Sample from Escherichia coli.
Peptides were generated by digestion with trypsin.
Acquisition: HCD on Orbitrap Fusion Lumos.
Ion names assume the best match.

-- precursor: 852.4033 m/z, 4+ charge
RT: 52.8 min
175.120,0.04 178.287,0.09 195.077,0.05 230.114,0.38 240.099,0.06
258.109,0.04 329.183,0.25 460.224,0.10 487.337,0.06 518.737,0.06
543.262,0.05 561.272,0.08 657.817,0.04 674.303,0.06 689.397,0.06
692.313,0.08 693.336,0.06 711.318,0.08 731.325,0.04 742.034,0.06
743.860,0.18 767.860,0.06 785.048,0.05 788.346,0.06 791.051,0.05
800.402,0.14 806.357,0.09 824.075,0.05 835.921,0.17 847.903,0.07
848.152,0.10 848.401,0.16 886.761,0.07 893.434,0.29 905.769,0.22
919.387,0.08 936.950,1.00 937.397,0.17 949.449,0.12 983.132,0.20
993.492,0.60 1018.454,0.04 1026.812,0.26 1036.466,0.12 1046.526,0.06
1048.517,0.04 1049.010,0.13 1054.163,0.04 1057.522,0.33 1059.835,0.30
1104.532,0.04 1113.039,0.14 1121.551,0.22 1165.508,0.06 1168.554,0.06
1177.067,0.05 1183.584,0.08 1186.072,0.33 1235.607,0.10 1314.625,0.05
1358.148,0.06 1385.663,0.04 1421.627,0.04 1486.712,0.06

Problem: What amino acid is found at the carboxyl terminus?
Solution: Residue: arginine (R).

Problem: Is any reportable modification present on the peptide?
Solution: No, there is none to report.

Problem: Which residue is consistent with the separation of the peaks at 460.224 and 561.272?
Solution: The residue mass of threonine (T) is 101.048, which matches the gap of 101.048.

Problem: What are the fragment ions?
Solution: 175.120 is y1 | 230.114 is b2 | 240.099 is EQ-H2O internal | 258.109 is EQ internal | 329.183 is b3 | 460.224 is b4 | 487.337 is y4 | 543.262 is b5-H2O | 561.272 is b5 | 657.817 is y11^2 | 674.303 is b6-H2O | 689.397 is y6 | 692.313 is b6 | 693.336 is y12^2 | 731.325 is b7-H2O | 743.860 is y13^2 | 788.346 is b8-H2O | 791.051 is y21^3 | 800.402 is y14^2 | 806.357 is b8 | 824.075 is y22^3 | 835.921 is y15^2 | 847.903 is precursor-H2O^4 | 848.152 is precursor-NH3^4 | 848.401 is precursor-NH3^4 isotope | 886.761 is y24^3 | 893.434 is y16^2 | 905.769 is y25^3 | 919.387 is b9-H2O | 936.950 is y17^2 | 937.397 is b9 | 949.449 is y26^3 | 983.132 is y27^3 | 993.492 is y18^2 | 1018.454 is b10-H2O | 1026.812 is y28^3 | 1036.466 is b10 | 1046.526 is y9 | 1048.517 is y19-H2O^2 | 1049.010 is y19-NH3^2 | 1057.522 is y19^2 | 1059.835 is y29^3 | 1113.039 is y20-NH3^2 | 1121.551 is y20^2 | 1165.508 is b11 | 1177.067 is y21-H2O^2 | 1183.584 is y10 | 1186.072 is y21^2 | 1235.607 is y22^2 | 1314.625 is y11 | 1358.148 is y25^2 | 1385.663 is y12 | 1421.627 is b13 | 1486.712 is y13

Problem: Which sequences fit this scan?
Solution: TQVMTMGGMVEQQLSDAITAMHNQDSDLAKR
Match confidence: high
Alternative assignments: none

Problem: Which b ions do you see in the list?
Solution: b2, b3, b4, b5, b6, b8, b9, b10, b11 and b13.